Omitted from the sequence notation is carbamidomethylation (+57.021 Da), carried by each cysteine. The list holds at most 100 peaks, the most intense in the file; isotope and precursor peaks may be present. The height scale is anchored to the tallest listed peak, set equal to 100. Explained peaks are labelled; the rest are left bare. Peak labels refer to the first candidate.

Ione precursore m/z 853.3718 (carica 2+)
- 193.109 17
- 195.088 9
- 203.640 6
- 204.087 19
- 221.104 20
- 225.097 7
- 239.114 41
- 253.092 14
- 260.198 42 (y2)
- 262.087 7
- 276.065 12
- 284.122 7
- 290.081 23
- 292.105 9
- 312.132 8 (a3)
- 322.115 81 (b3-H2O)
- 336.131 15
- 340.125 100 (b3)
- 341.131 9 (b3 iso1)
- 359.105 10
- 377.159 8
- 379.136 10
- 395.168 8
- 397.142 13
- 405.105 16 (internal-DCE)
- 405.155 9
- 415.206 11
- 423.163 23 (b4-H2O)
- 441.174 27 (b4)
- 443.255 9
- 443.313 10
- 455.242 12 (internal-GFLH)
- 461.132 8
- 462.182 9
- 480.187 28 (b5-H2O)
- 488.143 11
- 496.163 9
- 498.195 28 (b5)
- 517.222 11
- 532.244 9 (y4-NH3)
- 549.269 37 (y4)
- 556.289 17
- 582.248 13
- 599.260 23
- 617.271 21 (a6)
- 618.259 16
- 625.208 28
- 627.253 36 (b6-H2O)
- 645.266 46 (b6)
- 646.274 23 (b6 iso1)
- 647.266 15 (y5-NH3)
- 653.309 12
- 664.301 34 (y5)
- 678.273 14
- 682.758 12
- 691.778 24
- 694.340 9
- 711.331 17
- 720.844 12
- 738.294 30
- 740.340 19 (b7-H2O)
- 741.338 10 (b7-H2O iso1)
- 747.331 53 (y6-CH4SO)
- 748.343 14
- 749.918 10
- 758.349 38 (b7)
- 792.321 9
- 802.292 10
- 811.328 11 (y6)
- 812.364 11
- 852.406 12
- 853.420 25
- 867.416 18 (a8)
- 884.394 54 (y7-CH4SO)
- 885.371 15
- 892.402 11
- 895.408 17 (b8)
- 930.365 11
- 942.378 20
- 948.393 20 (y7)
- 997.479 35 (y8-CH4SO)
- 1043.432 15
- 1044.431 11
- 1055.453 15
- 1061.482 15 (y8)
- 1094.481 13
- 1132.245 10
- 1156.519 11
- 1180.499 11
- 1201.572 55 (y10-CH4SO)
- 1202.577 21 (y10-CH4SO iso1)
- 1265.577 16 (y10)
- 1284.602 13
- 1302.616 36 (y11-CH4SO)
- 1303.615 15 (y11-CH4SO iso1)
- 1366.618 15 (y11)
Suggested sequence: SN[+0.9840]HTGFLHM[+15.9949]DCEIK
Reliability: almost certain
Competing matches: none
Elemental formula: C71H108N20O25S2
Calculated monoisotopic mass: 1704.7236 Da
Precursor mass error: +3.2 ppm
Explained intensity: 56%
Protein match: Inactive rhomboid protein 2 (RHBDF2, Q6PJF5)
Protein's organism: Homo sapiens
Measured neutral mass: 1704.729 Da
Stretches of unproven order: S1-H3, C11-E12, I13-K14

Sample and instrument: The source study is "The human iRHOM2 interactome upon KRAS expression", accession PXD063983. Source organism: Homo sapiens. Sample conditions: material: cells (anti-HA immunoprecipitate); genotype: HA-iRhom2 wild type; treatment: KRAS G12V expression; medium: DMEM high glucose with 10% FBS; extract: anti-HA pull-down, on-bead tryptic digest. Peptides were generated by digestion with trypsin. Instrument: Q Exactive, HCD.